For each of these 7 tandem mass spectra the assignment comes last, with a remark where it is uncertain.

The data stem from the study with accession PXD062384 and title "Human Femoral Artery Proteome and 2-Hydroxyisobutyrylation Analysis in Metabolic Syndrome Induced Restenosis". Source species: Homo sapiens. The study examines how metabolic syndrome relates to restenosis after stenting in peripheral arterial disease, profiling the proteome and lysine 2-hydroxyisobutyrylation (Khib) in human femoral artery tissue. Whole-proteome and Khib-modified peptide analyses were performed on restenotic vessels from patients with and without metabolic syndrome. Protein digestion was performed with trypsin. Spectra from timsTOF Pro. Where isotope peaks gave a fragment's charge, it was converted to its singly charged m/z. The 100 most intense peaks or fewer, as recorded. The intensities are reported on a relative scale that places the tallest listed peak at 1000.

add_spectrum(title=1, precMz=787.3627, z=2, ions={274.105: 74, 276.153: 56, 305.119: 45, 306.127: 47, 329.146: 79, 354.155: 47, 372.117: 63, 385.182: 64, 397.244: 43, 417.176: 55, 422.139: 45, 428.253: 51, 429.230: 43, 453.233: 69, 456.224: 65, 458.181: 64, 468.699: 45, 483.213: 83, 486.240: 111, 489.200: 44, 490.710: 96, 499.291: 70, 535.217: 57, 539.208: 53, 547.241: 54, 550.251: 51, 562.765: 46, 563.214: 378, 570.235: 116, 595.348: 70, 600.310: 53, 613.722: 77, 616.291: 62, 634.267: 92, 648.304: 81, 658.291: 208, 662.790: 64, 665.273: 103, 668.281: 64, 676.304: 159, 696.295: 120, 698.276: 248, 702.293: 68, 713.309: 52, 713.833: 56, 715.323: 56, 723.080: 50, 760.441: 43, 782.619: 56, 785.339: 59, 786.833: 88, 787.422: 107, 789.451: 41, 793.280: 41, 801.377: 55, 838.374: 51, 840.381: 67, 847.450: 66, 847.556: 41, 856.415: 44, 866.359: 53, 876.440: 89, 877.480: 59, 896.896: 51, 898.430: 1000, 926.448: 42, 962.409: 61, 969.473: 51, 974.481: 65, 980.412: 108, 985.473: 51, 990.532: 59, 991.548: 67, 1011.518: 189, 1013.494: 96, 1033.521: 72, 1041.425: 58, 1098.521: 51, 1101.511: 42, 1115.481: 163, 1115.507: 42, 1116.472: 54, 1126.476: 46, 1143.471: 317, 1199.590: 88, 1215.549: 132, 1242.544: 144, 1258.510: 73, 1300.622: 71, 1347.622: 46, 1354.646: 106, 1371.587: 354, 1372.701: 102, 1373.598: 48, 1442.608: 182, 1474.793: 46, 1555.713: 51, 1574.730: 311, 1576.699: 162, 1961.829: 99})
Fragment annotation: none made
Peptide call: no confident match

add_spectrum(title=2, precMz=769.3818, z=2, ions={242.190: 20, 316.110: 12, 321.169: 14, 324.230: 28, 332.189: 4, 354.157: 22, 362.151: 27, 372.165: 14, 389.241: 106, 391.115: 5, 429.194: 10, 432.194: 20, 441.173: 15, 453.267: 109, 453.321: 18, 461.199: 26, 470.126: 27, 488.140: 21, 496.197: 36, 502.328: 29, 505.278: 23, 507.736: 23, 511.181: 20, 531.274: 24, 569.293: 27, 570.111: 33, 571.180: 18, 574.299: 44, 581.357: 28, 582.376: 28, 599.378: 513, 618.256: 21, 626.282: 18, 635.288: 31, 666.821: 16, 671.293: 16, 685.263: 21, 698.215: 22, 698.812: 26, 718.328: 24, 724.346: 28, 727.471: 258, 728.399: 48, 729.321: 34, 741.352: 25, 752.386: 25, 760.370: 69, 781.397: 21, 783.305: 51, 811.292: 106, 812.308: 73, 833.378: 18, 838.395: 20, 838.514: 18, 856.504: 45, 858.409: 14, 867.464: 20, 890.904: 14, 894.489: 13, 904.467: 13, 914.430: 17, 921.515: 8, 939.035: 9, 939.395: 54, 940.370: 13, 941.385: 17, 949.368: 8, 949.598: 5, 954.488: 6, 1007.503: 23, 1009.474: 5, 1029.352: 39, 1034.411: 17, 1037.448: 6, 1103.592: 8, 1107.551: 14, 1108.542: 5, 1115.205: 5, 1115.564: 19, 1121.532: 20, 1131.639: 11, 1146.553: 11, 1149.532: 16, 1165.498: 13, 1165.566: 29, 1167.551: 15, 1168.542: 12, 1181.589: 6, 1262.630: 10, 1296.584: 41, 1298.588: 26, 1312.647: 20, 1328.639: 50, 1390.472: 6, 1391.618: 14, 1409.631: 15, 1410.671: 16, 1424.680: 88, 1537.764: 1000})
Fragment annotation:
ion	m/z
p	1537.764
y5	599.378
y6	727.471
b6	811.292
y3	389.241
y11	1424.680
p-H2O++	760.370
b7	939.395
a6	783.305
y7	856.504
y10	1296.584
y4	502.328
y5-H2O	581.357
internal PLL	324.230
b7-H2O++	461.199
y8	1007.503
b2	242.190
a9	1121.532
y7-H2O	838.514
b9	1149.532
y9	1167.551
b10	1262.630
Peptide call: LKEC(+57.02)C(+47.98)EKPLLEK, 0.90
Modified residues: carbamidomethylation on C4 and trioxidation on C5 | Theoretical neutral mass: 1536.7528 Da | Cleavages seen: 10 of 11 | Order not fixed by the main ion series: E11-K12

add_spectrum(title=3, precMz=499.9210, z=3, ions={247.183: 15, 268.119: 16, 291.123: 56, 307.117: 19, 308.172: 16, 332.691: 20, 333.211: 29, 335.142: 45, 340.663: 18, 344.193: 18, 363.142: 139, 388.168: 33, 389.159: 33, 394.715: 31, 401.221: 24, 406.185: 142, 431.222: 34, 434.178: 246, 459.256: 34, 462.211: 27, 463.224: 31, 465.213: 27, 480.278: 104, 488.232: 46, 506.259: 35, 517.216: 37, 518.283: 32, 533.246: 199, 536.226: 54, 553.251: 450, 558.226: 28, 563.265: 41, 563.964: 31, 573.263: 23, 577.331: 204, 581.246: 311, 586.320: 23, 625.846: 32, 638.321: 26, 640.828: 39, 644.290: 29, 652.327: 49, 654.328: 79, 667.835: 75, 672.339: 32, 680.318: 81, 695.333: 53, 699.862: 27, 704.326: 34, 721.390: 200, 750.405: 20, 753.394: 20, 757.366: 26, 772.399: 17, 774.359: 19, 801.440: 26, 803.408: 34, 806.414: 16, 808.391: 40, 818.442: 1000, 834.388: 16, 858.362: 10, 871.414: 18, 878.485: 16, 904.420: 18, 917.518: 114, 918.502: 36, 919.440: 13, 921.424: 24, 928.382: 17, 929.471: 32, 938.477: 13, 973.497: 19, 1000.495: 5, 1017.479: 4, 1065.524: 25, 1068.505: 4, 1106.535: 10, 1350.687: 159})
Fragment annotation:
ion	m/z
y8	818.442
a5	553.251
b5	581.246
internal AD(-18.01)QH	434.178
y5	577.331
y7	721.390
y13	1350.687
internal D(-18.01)QH	363.142
y9	917.518
y4	480.278
b6	680.318
b5++	291.123
y9++	459.256
y3	333.211
internal D(-18.01)QHV	462.211
b9	921.424
y6++	332.691
b6++	340.663
b8	834.388
Peptide call: FAD(-18.01)QHVPGSPFSVK, 0.85; else anything else, 0.15
Modified residues: dehydration on D3 | Theoretical neutral mass: 1496.7412 Da | Cleavages seen: 8 of 13 | Order not fixed by the main ion series: A2-H5, S12-K14

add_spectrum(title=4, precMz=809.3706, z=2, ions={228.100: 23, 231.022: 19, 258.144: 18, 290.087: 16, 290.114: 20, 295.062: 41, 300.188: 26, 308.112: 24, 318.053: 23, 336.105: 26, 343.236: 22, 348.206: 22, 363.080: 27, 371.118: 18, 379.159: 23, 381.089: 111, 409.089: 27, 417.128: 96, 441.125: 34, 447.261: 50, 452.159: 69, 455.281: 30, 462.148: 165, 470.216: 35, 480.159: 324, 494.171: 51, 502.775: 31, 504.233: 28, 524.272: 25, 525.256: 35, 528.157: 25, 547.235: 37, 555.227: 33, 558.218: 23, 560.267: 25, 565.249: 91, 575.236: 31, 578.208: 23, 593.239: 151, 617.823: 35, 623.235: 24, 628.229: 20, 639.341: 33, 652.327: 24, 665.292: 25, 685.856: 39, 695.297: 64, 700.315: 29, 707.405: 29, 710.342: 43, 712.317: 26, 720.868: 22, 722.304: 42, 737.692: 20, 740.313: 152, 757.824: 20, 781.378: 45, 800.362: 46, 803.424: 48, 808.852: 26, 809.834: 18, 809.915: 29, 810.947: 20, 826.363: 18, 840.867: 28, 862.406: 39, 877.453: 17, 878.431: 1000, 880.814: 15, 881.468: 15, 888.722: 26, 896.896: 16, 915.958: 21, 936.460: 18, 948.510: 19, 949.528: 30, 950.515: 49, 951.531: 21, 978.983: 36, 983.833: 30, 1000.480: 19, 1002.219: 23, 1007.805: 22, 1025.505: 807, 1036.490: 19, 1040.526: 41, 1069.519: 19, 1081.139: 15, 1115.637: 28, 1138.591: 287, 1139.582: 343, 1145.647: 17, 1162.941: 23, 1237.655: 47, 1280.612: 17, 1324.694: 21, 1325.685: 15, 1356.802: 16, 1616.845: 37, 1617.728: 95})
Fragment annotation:
ion	m/z
y6	878.431
y7	1025.505
b4	480.159
y8	1138.591
b4-H2O	462.148
b6	740.313
b5	593.239
b3	381.089
p	1617.728
a5	565.249
internal SVIF	447.261
y9	1237.655
p-H2O++	800.362
y5	781.378
y4	710.342
b6-H2O	722.304
b5-H2O	575.236
b3-H2O	363.080
a6	712.317
y10	1324.694
internal ASV	258.144
Peptide call: C(+119.00)ASVIFPAWYWR, 0.85; else anything else, 0.15
Modified residues: cysteinylation on C1 | Theoretical neutral mass: 1616.7268 Da | Cleavages seen: 7 of 11 | Order not fixed by the main ion series: C1-A2, W9-R12

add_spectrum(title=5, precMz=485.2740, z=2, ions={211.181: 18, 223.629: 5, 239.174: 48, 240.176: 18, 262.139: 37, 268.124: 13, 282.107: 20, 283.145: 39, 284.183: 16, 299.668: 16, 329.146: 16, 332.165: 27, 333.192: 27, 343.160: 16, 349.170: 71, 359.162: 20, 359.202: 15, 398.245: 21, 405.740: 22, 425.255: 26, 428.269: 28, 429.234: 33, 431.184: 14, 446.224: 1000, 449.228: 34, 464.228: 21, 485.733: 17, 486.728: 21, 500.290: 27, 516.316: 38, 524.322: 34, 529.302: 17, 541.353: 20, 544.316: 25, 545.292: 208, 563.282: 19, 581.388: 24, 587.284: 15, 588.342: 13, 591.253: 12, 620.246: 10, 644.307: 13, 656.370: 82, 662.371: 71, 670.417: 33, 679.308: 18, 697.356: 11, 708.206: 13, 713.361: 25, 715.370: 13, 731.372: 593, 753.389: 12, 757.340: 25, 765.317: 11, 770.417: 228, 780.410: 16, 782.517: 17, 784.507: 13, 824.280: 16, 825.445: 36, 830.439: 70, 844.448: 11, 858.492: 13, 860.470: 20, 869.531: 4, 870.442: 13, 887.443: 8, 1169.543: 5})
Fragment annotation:
ion	m/z
y4	446.224
y6	731.372
y5	545.292
y3	349.170
y7	830.439
b2	239.174
y2	262.139
b4	524.322
b3	425.255
y6-H2O	713.361
a2	211.181
b2 13C	240.176
Peptide call: (+26.02)-LVWVPSDK, 0.85; else anything else, 0.15
Modified residues: an acetaldehyde adduct on the N-terminus | Theoretical neutral mass: 968.5331 Da | Cleavages seen: 6 of 7 | Order not fixed by the main ion series: D7-K8

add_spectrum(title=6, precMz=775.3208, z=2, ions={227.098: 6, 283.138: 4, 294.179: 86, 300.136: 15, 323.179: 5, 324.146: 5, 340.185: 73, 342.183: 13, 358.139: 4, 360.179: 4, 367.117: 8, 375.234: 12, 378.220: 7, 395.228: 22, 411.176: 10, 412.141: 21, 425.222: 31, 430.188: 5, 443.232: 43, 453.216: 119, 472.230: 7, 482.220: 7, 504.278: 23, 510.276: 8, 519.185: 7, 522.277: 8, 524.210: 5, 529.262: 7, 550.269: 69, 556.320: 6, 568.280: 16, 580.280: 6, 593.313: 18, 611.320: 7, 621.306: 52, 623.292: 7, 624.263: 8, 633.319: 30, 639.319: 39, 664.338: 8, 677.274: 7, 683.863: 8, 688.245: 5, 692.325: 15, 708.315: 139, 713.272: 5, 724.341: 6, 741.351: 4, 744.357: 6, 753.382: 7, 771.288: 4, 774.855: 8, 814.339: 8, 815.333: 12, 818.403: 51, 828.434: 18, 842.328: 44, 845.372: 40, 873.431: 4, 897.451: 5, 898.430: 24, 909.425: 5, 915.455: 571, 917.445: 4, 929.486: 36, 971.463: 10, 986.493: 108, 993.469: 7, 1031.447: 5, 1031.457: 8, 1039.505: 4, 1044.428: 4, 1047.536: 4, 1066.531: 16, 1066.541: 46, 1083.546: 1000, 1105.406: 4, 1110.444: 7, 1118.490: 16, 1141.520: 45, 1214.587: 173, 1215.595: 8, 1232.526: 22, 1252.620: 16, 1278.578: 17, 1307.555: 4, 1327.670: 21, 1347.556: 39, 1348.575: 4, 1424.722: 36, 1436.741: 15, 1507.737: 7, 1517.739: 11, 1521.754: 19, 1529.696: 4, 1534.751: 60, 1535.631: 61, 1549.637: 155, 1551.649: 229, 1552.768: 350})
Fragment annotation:
ion	m/z
p	1549.637
y5	708.315
b7	842.328
y6	845.372
y10	1347.556
y9	1232.526
y8	1118.490
y7	1031.457
b5	519.185
y3	482.220
b6-NH3	688.245
Peptide call: AMN(+0.98)NSWHPEC(+57.02)FR, 0.70; else anything else, 0.30

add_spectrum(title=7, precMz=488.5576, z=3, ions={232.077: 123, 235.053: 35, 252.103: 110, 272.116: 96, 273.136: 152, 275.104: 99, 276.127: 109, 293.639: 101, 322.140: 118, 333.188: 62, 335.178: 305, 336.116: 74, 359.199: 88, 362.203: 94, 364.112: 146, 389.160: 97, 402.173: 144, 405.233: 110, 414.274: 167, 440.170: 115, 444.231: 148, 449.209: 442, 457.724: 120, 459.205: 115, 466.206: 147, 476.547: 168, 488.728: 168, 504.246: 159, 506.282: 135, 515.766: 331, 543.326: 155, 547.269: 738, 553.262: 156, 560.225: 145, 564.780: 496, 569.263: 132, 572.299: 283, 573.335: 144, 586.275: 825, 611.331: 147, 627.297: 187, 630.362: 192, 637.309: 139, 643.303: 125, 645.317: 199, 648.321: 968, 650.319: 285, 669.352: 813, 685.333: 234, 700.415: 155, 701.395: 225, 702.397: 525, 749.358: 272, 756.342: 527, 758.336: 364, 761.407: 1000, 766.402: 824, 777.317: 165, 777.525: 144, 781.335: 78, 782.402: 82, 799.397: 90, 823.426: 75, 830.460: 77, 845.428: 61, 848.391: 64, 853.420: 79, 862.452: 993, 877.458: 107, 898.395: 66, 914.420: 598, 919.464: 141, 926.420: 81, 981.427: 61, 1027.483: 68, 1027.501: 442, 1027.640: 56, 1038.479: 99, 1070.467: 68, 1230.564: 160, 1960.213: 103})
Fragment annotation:
ion	m/z
y5	586.275
y8	914.420
y10++	564.780
y4	449.209
y9	1027.501
y6	685.333
y11-H2O++	637.309
y5++	293.639
y7	799.397
b3	336.116
Peptide call: GDYTLN(+0.98)NVHAC(+57.02)AK, 0.85; else GDYTLNN(+0.98)VHAC(+57.02)AK, 0.10
Same sequence; the site is what is uncertain.
Modified residues: deamidation on N6 and carbamidomethylation on C11 | Theoretical neutral mass: 1462.6511 Da | Cleavages seen: 7 of 12 | Order not fixed by the main ion series: G1-Y3, A10-K13